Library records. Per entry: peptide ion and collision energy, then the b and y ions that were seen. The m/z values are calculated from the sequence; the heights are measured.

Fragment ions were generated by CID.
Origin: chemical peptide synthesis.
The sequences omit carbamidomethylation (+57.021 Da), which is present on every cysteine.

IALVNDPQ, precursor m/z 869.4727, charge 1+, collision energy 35
244.129 40 y2
298.213 40 b3
359.156 30 y3
397.281 70 b4
473.199 110 y4
511.324 50 b5
572.267 130 y5
626.351 999 b6
685.352 330 y6
723.404 40 b7
756.389 20 y7

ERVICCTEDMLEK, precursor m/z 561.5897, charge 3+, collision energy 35
249.655 67 b4^2
260.644 67 y4^2
276.155 133 y2
286.151 67 b2
318.157 33 y5^2
329.671 366 b5^2
382.678 67 y6^2
385.219 67 b3
389.239 266 y3
409.686 300 b6^2
433.202 433 y7^2
460.210 633 b7^2
498.303 466 b4
513.218 433 y8^2
520.280 233 y4
524.731 533 b8^2
582.245 133 b9^2
593.233 500 y9^2
635.307 766 y5
647.765 166 b10^2
649.775 233 y10^2
658.334 366 b5
699.309 67 y11^2
704.307 433 b11^2
764.349 999 y6
768.828 932 b12^2
777.360 133 y12^2
818.365 166 b6
865.397 633 y7
919.412 100 b7
1025.428 233 y8

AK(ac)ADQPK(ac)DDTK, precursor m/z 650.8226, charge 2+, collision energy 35
242.150 320 b2
248.160 70 y2
313.187 220 b3
363.187 80 y3
428.214 120 b4
478.214 160 y4
530.251 10 y9^2
556.273 370 b5
615.304 80 y10^2
745.373 879 y6
823.431 120 b7
873.431 210 y7
938.458 100 b8
988.458 420 y8
1053.485 150 b9
1059.495 999 y9
1154.532 50 b10